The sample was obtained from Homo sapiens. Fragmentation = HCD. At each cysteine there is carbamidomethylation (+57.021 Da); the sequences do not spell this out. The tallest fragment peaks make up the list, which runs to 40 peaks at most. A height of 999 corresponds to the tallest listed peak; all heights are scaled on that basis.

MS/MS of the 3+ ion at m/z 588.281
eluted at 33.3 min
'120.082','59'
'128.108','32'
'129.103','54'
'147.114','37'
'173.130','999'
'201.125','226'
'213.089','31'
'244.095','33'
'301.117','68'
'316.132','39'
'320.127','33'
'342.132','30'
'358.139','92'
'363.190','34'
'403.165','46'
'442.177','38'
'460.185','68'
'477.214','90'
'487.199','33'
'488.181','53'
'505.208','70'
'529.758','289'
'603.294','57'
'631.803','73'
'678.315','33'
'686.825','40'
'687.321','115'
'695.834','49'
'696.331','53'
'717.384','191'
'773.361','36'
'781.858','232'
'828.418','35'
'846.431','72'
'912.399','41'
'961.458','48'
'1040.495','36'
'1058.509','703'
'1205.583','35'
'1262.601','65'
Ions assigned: immonium F (120.082), y1-H2O+ (129.103), y1+ (147.114), a2+ (173.130), b2+ (201.125), PD internal (213.089), DQ internal (244.095), GDQ internal (301.117), PDE internal (342.132), GDQG internal (358.139), y3+ (363.190), y9++ (529.758), y10++ (603.294), y11++ (631.803), y12-H2O++ (686.825), b7-H2O+ (687.321), y12++ (695.834), PDEPKE internal (696.331), y6+ (717.384), y14++ (781.858), y7-H2O+ (828.418), y7+ (846.431), y8+ (961.458), y9-H2O+ (1040.495), y9+ (1058.509), y10+ (1205.583), y11+ (1262.601)
Assignment: TVGDQGFPDEPKESEK
Confidence in the match: 0.99
Chemical formula: C75H115N19O30
Monoisotopic mass: 1761.8057 Da
Explained intensity: 86%
Species: Homo sapiens